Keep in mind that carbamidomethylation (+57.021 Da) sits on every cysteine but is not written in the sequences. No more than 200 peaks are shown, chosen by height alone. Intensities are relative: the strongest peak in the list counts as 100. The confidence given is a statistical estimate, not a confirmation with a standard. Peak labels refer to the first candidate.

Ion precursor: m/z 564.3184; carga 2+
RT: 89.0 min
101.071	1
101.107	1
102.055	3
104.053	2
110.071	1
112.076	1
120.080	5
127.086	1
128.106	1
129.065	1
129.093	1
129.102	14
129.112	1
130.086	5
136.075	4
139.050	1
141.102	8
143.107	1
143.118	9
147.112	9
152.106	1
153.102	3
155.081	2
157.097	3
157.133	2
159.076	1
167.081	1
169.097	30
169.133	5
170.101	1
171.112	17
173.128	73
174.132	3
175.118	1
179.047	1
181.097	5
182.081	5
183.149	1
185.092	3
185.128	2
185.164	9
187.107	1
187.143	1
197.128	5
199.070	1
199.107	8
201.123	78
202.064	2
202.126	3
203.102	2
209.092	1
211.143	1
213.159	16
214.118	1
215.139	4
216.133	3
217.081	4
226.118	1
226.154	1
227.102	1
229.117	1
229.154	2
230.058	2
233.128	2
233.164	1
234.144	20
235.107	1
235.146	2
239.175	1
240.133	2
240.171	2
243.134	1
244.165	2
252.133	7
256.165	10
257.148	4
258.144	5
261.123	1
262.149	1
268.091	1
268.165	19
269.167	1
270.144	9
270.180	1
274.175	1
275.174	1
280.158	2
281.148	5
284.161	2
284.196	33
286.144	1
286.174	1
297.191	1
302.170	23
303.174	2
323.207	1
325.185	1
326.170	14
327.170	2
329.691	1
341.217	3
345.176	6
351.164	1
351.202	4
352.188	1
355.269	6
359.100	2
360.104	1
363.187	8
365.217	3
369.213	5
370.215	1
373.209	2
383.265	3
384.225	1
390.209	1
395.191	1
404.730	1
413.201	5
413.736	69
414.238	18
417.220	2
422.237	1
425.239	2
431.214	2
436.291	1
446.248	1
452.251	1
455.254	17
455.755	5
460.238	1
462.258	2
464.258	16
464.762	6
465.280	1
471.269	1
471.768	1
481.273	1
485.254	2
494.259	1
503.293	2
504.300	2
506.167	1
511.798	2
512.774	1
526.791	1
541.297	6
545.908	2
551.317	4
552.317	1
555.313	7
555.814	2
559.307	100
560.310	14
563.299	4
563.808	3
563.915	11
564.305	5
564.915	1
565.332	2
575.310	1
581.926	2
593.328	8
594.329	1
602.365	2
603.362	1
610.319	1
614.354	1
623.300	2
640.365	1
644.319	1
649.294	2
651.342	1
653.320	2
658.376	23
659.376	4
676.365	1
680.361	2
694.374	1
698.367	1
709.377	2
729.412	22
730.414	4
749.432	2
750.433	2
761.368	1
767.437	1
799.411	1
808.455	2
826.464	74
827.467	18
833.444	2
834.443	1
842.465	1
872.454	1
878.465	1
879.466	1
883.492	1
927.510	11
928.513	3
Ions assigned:
- 147.112: y1 +K
- 234.144: y2 +S
- 363.187: y3 +E
- 462.258: y4 +V
- 559.307: y5 +P
- 280.158: y5++
- 658.376: y6 +V
- 329.691: y6++
- 729.412: y7 +A
- 826.464: y8 +P
- 413.736: y8++
- 927.510: y9 +T
- 464.258: y9++
- 201.123: b2 +SL
- 302.170: b3 +T
- 129.102: y1-H2O
- 130.086: y1-NH3
- 216.133: y2-H2O
- 345.176: y3-H2O
- 541.297: y5-H2O
- 640.365: y6-H2O
- 808.455: y8-H2O
- 404.730: y8-H2O++
- 455.254: y9-H2O++
- 511.798: y10-H2O++
- 284.161: b3-H2O
- 452.251: b5-H2O
- 551.317: b6-H2O
- 173.128: a2
- 274.175: a3
- 555.313: precursor-H2O++
- 141.102: int(PA-CO)
- 143.118: int(AV-CO)
- 169.097: int(PA)
- 169.133: int(VP-CO)
- 171.112: int(AV)
- 181.097: int(TP-H2O)
- 187.143: int(LT-CO)
- 197.128: int(VP)
- 199.070: int(ES-H2O)
- 199.107: int(TP)
- 215.139: int(LT)
- 217.081: int(ES)
- 229.117: int(VE)
- 252.133: int(TPA-H2O)
- 268.165: int(PAV)
- 270.144: int(TPA)
- 326.170: int(PVE)
- 365.217: int(PAVP)
- 369.213: int(TPAV)
- 413.201: int(PVES)
- 425.239: int(VPVE)
- 593.328: int(PAVPVE)
- 101.107: K immonium
- 102.055: E immonium
- 170.101: int(PA) M+1
- 174.132: a2 M+1
- 202.126: b2 M+1
- 235.146: y2 M+1
- 269.167: int(PAV) M+1
- 303.174: b3 M+1
- 327.170: int(PVE) M+1
- 370.215: int(TPAV) M+1
- 414.238: y8++ M+1
- 455.755: y9-H2O++ M+1
- 464.762: y9++ M+1
- 552.317: b6-H2O M+1
- 555.814: precursor-H2O++ M+1
- 560.310: y5 M+1
- 594.329: int(PAVPVE) M+1
- 659.376: y6 M+1
- 730.414: y7 M+1
- 827.467: y8 M+1
- 928.513: y9 M+1
ID: SLTPAVPVESK, 99%
Modifications: none
Molecular formula: C50H86N12O17
Calculated mass: 1126.6234 Da
Bonds covered: 9 of 10
Source protein: Calpastatin (CAST, P20810)
Position in protein: 133-143
Species: Homo sapiens
Residues the ladder does not order: S1-L2

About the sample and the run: The sample was obtained from Homo sapiens. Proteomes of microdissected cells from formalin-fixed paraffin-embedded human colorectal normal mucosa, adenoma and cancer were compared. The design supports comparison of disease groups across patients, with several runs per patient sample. Sample conditions: material: colorectal tissue, microdissected cells (FFPE); clinical group: normal mucosa. Digestion enzyme: trypsin. The method of fragmentation was HCD.